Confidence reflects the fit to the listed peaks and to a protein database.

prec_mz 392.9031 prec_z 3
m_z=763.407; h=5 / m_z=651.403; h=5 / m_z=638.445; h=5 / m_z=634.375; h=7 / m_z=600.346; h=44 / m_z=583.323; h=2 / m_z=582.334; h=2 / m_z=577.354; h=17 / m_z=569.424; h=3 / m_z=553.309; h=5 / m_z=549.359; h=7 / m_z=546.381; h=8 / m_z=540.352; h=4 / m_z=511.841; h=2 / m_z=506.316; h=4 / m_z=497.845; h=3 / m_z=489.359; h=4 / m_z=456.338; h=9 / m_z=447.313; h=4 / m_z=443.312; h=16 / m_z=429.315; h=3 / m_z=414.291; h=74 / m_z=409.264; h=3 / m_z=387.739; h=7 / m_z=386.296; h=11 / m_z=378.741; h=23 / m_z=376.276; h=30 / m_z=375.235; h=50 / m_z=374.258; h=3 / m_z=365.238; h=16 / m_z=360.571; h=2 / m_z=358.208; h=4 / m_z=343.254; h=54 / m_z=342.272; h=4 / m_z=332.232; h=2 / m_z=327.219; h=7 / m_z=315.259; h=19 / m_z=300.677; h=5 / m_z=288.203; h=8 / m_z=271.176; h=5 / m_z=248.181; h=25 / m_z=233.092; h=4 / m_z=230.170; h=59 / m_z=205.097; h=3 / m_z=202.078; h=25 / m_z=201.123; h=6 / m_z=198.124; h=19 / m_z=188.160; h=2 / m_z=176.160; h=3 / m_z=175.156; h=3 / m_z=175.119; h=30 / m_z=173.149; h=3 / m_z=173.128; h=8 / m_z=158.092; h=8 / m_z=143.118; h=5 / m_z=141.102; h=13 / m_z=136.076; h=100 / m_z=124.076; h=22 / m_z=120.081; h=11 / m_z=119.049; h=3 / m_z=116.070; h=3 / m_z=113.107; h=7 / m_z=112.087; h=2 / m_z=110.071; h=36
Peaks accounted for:
y1 +R: 175.119
y2 +L: 288.203
y3 +S: 375.235
y6 +GS[Dehydrated]V: 600.346
y6(2+): 300.677
y7 +Y: 763.407
b1 +[TMT6plex]-I: 343.254
b2 +A: 414.291
b3 +Y: 577.354
b4 +G: 634.375
y1-NH3: 158.092
y2-NH3: 271.176
y3-NH3: 358.208
y6-H2O: 582.334
y6-NH3: 583.323
a1: 315.259
a2: 386.296
a3: 549.359
int SL-CO: 173.128
int SL: 201.123
imm. R-NH3: 112.087
imm. Y: 136.076
whole tag: 230.170
Peptide call: [TMT6plex]-IAYGS[Dehydrated]VSLR, probability 85%
PTMs: a TMT 6/10/11-plex tag on the N-terminus and dehydration on S5 | Molecular formula: C51[13C]4H90N13[15N]O14 | Theoretical neutral mass: 1175.6865 Da | Mass error: +0.8 ppm | Cleavages seen: 7 of 8 | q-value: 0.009 | Measured neutral mass: 1175.687 Da | Residues the ladder does not order: S5-V6

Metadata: The biological material was derived from Chryseobacterium sp. P567. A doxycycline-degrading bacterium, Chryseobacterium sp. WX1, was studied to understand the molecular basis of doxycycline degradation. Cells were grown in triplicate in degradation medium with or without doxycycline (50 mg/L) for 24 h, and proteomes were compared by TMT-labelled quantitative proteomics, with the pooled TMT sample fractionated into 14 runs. The sample: strain: WX1; material: cells; time: 24 h; medium: doxycycline degradation medium. Protein digestion was performed with trypsin. The fragmentation method was HCD, and the measurements were made on Orbitrap Exploris 480.